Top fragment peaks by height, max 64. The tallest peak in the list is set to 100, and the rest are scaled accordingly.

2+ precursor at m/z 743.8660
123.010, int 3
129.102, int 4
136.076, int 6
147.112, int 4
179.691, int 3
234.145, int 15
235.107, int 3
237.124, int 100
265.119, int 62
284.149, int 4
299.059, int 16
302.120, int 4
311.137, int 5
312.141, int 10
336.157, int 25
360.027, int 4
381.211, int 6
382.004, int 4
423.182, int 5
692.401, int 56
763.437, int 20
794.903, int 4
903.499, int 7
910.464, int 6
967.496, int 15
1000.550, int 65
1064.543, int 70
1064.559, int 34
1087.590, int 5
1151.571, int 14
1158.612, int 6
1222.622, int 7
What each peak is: 129.102 = y_1-H2O, 136.076 = immonium Y, 147.112 = y_1, 234.145 = y_2, 235.107 = internal-YA, 237.124 = a_2, 265.119 = b_2, 336.157 = b_3, 381.211 = y_3, 423.182 = b_4, 692.401 = y_6, 763.437 = y_7, 903.499 = y_9-CH4SO, 910.464 = y_8, 967.496 = y_9, 1000.550 = y_10-CH4SO, 1064.543 = y_10, 1151.571 = y_11, 1158.612 = y_12-CH4SO, 1222.622 = y_12
Possible identities:
#1 TYASPGM(ox)APTLFSK	firm, 99%
Formula: C67H103N15O21S; Calculated mass: 1485.7174 Da; Bond coverage: 10 of 13; Residues the ladder does not order: T1-Y2, P9-L11

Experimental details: The study covers Spodoptera frugiperda and Trichoplusia ni. Conditions of this sample: strain: High Five; material: cells; extract: tryptic peptides, high pH reversed-phase prefractionated; method: MaxQuant Andromeda peak list, HCD FTMS. Digest: trypsin. The peak lists were processed by MaxQuant, which moves fragments of known charge to their 1+ m/z.